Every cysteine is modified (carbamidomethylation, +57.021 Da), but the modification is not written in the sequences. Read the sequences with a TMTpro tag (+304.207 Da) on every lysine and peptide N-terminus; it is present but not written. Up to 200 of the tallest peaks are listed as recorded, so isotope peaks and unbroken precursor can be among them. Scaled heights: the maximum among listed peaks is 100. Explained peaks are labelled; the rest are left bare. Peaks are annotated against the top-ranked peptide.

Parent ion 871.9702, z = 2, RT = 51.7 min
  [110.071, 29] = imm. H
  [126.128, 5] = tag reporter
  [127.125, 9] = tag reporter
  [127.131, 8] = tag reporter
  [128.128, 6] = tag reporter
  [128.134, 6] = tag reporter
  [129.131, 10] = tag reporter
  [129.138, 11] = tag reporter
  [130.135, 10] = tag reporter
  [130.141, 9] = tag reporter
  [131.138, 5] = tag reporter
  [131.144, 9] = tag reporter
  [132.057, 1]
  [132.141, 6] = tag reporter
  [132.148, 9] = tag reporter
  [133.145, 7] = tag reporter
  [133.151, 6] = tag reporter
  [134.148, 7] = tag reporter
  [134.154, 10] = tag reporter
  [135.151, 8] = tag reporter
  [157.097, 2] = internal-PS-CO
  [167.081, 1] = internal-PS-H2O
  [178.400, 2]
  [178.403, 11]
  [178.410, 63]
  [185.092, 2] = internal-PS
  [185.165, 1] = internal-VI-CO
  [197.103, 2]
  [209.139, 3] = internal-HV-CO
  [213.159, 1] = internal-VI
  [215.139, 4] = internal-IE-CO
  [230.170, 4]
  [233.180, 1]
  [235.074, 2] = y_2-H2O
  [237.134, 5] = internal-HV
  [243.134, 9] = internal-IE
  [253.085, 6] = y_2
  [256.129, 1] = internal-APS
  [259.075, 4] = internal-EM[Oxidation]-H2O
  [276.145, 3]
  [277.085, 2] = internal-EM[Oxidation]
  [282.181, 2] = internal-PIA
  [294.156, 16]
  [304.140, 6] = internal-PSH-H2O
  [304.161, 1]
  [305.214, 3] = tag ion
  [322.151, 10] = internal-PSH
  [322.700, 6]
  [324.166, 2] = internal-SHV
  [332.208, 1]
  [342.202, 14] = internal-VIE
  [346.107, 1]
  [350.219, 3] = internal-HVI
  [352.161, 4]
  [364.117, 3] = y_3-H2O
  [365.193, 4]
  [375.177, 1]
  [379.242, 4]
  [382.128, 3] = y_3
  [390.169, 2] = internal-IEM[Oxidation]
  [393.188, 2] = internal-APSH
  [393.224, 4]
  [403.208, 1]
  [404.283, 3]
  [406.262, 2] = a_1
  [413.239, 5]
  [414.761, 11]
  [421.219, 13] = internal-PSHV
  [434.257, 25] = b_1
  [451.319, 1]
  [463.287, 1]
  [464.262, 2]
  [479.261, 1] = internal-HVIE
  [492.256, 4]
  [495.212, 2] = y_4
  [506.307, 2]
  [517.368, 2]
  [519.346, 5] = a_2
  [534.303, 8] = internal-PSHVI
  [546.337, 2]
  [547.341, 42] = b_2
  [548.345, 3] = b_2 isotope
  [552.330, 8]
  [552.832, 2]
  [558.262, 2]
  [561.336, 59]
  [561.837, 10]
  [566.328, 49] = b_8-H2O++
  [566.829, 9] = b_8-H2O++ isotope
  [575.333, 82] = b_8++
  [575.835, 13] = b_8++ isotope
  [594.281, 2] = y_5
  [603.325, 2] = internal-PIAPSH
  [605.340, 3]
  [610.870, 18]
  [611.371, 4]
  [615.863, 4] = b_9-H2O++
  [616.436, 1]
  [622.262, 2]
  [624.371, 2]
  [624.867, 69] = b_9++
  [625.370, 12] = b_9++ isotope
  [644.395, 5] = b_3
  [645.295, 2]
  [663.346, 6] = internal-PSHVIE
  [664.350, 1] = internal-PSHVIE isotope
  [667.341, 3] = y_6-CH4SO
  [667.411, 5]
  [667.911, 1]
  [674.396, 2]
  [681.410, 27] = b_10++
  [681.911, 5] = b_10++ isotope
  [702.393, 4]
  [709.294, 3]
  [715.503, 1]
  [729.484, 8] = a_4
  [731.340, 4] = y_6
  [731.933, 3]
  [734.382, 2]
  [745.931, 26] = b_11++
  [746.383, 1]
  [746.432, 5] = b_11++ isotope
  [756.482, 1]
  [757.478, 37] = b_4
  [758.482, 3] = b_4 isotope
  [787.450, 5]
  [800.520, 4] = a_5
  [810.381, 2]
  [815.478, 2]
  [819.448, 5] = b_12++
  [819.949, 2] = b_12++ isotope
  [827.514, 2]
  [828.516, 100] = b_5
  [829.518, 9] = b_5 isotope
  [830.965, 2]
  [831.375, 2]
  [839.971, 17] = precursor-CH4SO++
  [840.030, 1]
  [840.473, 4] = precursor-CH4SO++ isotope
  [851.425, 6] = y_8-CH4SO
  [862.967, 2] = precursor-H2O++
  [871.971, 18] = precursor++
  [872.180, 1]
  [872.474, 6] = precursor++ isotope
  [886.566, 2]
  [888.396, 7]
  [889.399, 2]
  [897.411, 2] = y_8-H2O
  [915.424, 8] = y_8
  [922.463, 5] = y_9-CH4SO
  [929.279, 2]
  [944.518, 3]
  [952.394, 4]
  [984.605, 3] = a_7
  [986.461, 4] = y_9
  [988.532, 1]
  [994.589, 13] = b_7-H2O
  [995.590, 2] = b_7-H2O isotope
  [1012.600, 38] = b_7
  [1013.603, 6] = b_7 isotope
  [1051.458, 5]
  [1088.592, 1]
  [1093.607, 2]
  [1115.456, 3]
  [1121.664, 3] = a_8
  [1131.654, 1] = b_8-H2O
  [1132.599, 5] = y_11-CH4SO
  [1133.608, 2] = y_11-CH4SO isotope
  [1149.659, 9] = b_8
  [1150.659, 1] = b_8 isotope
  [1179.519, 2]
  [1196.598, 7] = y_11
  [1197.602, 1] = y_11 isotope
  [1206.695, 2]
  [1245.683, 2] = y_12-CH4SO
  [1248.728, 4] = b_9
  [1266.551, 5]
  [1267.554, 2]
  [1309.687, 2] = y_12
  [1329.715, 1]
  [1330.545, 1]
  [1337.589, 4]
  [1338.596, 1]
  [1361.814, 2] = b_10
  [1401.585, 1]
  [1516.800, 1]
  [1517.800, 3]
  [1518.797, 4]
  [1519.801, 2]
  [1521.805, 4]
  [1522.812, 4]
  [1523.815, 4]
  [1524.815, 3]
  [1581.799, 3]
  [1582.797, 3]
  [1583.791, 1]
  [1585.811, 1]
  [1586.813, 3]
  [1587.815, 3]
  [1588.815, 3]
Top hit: ELPIAPSHVIEM[Oxidation]S
Confidence in the match: 99%
Mods: oxidation on M12 | Bonds covered: 11 of 12 | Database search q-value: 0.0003 | Source protein: RNA-binding protein 33 (RBM33, Q96EV2) | Species: Homo sapiens | Termini: one end was not made by the enzyme | Stretches of unproven order: P6-S7

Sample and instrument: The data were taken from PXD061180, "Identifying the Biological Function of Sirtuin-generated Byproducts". Source organism: Homo sapiens. Experimental condition: strain: HCT116; material: cell lysate; extract: soluble fraction after 48-58 °C heat gradient; multiplexed treatments: water control, O-acetyl-ADP-ribose, ADP-ribose, nicotinamide, NAD, AMP (1 mM each). Protease: trypsin. Fragment spectra were generated by HCD and measured on Orbitrap Fusion Lumos.